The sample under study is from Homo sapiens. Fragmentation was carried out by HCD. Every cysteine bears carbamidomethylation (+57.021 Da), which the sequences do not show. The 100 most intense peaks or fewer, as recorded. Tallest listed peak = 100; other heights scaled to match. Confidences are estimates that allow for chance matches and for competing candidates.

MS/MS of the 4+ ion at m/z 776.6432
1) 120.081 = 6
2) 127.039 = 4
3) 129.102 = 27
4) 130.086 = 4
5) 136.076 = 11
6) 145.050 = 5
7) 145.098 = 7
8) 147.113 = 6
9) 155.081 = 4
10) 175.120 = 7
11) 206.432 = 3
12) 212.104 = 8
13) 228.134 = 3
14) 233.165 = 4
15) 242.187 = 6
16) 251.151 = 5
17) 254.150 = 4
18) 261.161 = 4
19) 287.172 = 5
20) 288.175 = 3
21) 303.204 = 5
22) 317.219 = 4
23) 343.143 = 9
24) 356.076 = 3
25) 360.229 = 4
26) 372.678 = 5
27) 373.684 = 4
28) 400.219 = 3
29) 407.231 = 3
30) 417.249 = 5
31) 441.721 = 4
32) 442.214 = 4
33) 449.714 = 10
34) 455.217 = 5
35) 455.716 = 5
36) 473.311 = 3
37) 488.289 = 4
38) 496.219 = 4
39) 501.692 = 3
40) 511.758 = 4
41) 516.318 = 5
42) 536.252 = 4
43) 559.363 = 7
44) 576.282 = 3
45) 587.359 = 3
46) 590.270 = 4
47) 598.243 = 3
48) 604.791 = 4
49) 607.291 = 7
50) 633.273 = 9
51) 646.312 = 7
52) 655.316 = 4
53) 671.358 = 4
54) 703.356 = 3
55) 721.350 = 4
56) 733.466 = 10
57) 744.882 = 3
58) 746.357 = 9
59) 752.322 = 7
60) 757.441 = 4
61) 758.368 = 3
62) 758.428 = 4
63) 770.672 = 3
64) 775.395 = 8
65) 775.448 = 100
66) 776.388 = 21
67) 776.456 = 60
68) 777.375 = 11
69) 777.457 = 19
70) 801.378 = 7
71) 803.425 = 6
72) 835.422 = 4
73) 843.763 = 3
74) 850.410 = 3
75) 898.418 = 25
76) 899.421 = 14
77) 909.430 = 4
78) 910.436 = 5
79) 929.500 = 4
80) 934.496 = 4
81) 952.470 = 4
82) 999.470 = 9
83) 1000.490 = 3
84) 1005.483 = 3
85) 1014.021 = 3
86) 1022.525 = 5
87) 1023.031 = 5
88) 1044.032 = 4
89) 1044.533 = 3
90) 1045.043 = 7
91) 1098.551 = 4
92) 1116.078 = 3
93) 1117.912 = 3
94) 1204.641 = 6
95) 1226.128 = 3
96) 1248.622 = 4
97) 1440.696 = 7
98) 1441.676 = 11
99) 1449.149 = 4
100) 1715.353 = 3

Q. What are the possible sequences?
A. [Carbamyl]-LSDHHIYLEGTLLKPNMVTPGHACTQK (confidence 99%)

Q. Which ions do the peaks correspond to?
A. 129.10 [a1]; 130.09 [y1-NH3]; 136.08 [imm. Y]; 147.11 [y1]; 343.14 [int PNM]; 372.68 [y6^2]; 442.21 [int PNMV]; 449.71 [y8^2]; 455.22 [b7^2]; 496.22 [b4]; 511.76 [b8^2]; 536.25 [y4]; 576.28 [b9^2]; 590.27 [y5-NH3]; 604.79 [b10^2]; 607.29 [y5]; 633.27 [b5]; 646.31 [b11-H2O^2]; 655.32 [b11^2]; 746.36 [b6]; 801.38 [y7]; 898.42 [y8]; 899.42 [y8 M+1]; 909.43 [b7]; 929.50 [b16-NH3^2]; 999.47 [y9]; 1022.53 [b8]; 1044.03 [b18-H2O^2]; 1044.53 [b18-H2O^2 M+1]; 1045.04 [b18-H2O^2 M+2]; 1098.55 [y10]; 1440.70 [y13]

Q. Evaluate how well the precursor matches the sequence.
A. The theoretical value, m/z 776.6418, yields a relative error of +1.9 ppm.

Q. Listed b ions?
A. b4, b5, b6, b7, b8, b9, b10 and b11.

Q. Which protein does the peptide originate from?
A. Fructose-bisphosphate aldolase A (ALDOA, P04075), residues 217 to 243.